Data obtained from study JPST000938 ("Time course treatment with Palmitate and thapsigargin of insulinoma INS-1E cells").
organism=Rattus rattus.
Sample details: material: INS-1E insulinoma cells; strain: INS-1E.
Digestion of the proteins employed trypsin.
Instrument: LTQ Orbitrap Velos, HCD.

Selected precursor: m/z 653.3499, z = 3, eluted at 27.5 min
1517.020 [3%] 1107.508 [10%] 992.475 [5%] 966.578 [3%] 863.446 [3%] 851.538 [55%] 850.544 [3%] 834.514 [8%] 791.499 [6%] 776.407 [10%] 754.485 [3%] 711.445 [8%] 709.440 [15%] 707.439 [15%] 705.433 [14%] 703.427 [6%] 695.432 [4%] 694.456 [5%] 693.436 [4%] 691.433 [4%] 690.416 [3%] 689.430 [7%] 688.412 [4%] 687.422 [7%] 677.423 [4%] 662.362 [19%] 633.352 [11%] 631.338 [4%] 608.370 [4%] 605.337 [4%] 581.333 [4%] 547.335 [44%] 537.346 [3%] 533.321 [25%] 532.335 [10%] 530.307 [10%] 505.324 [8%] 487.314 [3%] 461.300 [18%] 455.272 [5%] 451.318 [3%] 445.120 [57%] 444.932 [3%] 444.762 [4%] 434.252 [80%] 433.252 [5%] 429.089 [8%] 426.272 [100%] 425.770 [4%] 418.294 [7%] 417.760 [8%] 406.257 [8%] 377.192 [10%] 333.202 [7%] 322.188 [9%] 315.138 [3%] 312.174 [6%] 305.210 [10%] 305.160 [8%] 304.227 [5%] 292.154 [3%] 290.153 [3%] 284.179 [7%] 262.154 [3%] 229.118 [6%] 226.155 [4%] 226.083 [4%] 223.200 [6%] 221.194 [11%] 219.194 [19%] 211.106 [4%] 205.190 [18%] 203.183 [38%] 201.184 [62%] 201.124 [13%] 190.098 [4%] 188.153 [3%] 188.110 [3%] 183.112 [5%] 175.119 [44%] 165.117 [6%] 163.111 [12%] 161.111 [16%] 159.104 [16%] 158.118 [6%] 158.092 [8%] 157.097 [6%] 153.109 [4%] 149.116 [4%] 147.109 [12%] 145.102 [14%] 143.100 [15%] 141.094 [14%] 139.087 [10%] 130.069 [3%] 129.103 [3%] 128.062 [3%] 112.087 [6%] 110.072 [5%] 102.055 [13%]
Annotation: {"102.055": "E immonium", "112.087": "R-17 immonium", "158.092": "y1-17", "175.119": "y1", "305.160": "y2-17", "305.210": "whole tag", "322.188": "y2", "406.257": "a1", "417.760": "y4-17^2+", "426.272": "y4^2+", "434.252": "b1", "505.324": "a2", "533.321": "b2", "662.362": "b3", "677.423": "int. PK(+304.21)F", "754.485": "y3", "776.407": "b4", "834.514": "y4-17", "851.538": "y4", "863.446": "b5", "966.578": "y5", "992.475": "b6", "1107.508": "b7"}
Best candidate: (+304.21)-EVENSEDPK(+304.21)FR - 99%
Mods: an iTRAQ 8-plex tag on the N-terminus and an iTRAQ 8-plex tag on K9
Chemical formula: C71[13C]14H136N22[15N]2O28
Calculated monoisotopic mass: 1957.0366 Da
Bonds covered: 10 of 10
From protein: Vinculin (Vcl, P85972)
Measured neutral mass: 1957.028 Da
Residues whose order the peaks leave open: none